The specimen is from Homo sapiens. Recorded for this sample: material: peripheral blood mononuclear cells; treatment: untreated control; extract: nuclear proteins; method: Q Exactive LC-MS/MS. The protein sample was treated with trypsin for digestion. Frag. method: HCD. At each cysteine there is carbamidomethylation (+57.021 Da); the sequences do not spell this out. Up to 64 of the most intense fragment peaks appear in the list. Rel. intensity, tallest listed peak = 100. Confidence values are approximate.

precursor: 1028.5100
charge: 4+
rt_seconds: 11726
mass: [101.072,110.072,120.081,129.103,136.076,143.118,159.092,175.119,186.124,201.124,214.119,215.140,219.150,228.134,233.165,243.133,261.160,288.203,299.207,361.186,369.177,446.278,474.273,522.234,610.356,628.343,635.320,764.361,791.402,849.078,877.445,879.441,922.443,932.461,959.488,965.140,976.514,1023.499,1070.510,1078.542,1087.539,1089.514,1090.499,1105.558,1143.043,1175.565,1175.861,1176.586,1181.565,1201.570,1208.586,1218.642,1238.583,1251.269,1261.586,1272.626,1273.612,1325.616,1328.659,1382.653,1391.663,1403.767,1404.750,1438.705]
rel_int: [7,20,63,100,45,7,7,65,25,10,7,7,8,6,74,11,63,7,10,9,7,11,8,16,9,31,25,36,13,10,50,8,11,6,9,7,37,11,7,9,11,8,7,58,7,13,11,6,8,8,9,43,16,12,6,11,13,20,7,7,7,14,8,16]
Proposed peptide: IFVGGIKEDTEEHHLRDYFEQYGKIEVIEIMTDR picked at isotope +1
Assignment confidence: possible
Other candidates: IFVGGIKEDTEEHHLRDYFEQ[Deamidated]YGKIEVIEIMTDR [unlikely]
A deamidated peptide is hard to tell from a heavier isotope of the unmodified one.
Observed mass: 4110.011 Da (M+1 peak)
Peak assignments (first sequence):
m/z 101.07: imm. Q
m/z 110.07: imm. H
m/z 120.08: imm. F
m/z 136.08: imm. Y
m/z 175.12: y1
m/z 186.12: int(GK)
m/z 214.12: int(VGG)
m/z 215.14: int(IE-CO)
m/z 228.13: int(GGI)
m/z 233.17: a2
m/z 243.13: int(IE)
m/z 261.16: b2
m/z 299.21: int(GIK)
m/z 361.19: int(FVGG)
m/z 446.28: a5
m/z 474.27: b5
m/z 522.23: y4
m/z 635.32: y5
m/z 764.36: y6
m/z 877.45: y7
m/z 959.49: y8-NH3
m/z 976.51: y8
m/z 1078.54: b27³⁺
m/z 1087.54: y9-H2O
m/z 1089.51: y26³⁺
m/z 1105.56: y9
m/z 1208.59: b20²⁺
m/z 1218.64: y10
m/z 1272.63: b21²⁺
m/z 1382.65: b23²⁺
m/z 1403.77: y12
m/z 1438.71: b13-NH3